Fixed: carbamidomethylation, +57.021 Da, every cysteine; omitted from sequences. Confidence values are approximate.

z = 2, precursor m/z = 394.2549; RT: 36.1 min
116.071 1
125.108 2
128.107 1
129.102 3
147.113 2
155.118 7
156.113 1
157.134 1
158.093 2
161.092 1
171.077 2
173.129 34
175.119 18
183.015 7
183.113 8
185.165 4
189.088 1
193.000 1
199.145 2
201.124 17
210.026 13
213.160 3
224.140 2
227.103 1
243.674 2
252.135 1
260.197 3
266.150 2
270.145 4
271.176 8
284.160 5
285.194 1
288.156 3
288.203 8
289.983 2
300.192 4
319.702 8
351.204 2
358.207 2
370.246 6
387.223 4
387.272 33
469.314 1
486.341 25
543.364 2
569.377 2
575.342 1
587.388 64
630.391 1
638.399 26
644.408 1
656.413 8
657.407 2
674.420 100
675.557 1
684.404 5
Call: ISTVVIR
Est. probability: 0.99
Elemental formula: C35H66N10O10 | Theoretical neutral mass: 786.4963 Da | Intensity explained: 78% | Cleavages seen: 6 of 6 | Neutral mass: 786.495 Da | Order not fixed by the main ion series: none
Fragment ions:
* 175.12 = y1
* 288.20 = y2
* 387.27 = y3
* 486.34 = y4
* 243.67 = y4++
* 587.39 = y5
* 674.42 = y6
* 201.12 = b2
* 158.09 = y1-NH3
* 271.18 = y2-NH3
* 370.25 = y3-NH3
* 469.31 = y4-NH3
* 569.38 = y5-H2O
* 285.19 = y5-H2O++
* 656.41 = y6-H2O
* 183.11 = b2-H2O
* 284.16 = b3-H2O
* 173.13 = a2
* 161.09 = int. ST-CO
* 171.08 = int. ST-H2O
* 185.17 = int. VI-CO
* 189.09 = int. ST
* 199.15 = int. VV
* 213.16 = int. VI
* 270.15 = int. STV-H2O
* 288.16 = int. STV
* 300.19 = int. TVV
* 387.22 = int. STVV

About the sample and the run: Proteolysis was carried out with trypsin. Instrument: Q Exactive; fragmentation: HCD.